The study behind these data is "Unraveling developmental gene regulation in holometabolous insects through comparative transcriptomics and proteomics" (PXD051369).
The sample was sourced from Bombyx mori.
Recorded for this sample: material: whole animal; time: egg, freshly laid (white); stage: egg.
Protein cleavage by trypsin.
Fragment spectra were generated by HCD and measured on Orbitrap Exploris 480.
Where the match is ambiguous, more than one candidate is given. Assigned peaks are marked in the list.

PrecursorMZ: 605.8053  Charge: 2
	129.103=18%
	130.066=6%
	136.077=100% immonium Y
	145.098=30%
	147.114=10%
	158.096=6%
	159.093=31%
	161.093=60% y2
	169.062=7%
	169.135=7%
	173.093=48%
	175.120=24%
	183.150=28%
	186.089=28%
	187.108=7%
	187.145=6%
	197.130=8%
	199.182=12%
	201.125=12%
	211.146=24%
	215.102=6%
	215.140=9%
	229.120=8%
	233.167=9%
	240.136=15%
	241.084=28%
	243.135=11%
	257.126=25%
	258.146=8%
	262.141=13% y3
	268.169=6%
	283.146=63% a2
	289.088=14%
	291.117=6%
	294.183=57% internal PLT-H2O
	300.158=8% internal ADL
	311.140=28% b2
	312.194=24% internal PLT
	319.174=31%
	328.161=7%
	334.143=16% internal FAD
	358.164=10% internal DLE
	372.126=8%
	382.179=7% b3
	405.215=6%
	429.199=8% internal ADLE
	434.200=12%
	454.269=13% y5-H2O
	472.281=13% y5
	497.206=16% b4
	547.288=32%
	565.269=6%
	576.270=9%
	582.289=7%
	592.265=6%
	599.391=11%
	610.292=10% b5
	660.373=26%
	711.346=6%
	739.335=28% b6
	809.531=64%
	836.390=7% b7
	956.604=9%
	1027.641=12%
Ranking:
1. YFADLEPLTAA | 0.99
PTMs: none | Molecular formula: C57H83N11O18 | Mass error: +3.5 ppm | Intensity explained: 40% | Bond coverage: 8 of 10 | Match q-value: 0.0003 | Protein: Dipeptidyl peptidase 3 (101739960, A0A8R1WH64) | Taxon: Bombyx mori | Observed mass: 1209.596 Da